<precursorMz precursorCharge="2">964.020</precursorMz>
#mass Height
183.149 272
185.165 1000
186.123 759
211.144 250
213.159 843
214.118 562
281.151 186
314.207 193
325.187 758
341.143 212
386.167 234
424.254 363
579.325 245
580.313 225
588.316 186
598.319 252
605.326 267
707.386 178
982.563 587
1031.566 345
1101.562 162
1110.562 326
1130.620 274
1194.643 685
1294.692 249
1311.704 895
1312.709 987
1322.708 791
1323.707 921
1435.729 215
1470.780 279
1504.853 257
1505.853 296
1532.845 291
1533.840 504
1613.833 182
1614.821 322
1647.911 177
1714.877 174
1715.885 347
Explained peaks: 281.151: y2 +VY, 605.326: y5 +PLN, 1101.562: y9, 1311.704: y11 +PL, 1613.833: y15, 1714.877: y16 +T, 213.159: b2 +VL, 314.207: b3 +T, 982.563: b10, 1194.643: b12 +PD, 1322.708: b13 +Q, 1532.845: b15 +PL, 1294.692: y11-NH3, 598.319: b7-H2O, 185.165: a2, 1504.853: a15, 183.149: int. PL-CO, 186.123: int. NV-CO, 211.144: int. PL, 214.118: int. NV, 325.187: int. PLN, 341.143: int. PDQ, 424.254: int. PLNV, 579.325: int. PLRPD, 707.386: int. PLRPDQ, 1312.709: y11 13C, 1323.707: b13 13C, 1505.853: a15 13C, 1533.840: b15 13C, 1715.885: y16 13C
Call: VLTGSGTPLRPDQPLNVY
Assignment confidence: 99%
Alternatives: none close
Formula: C86H139N23O27
Share of listed intensity explained: 84%
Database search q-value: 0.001
Cleavage: one end was not made by the enzyme
Order not fixed by the main ion series: V1-L2, G4-T7, P8-L9, P11-D12, P14-L15, V17-Y18

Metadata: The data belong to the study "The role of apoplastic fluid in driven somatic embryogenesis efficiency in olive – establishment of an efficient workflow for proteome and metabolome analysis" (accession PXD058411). The sample comes from Olea europaea subsp. europaea. Conditions of this sample: strain: cultivar Galega vulgar, embryogenic line; material: conditioned culture medium (secretome). The peptides result from digestion with trypsin. Instrument | Orbitrap Exploris 240.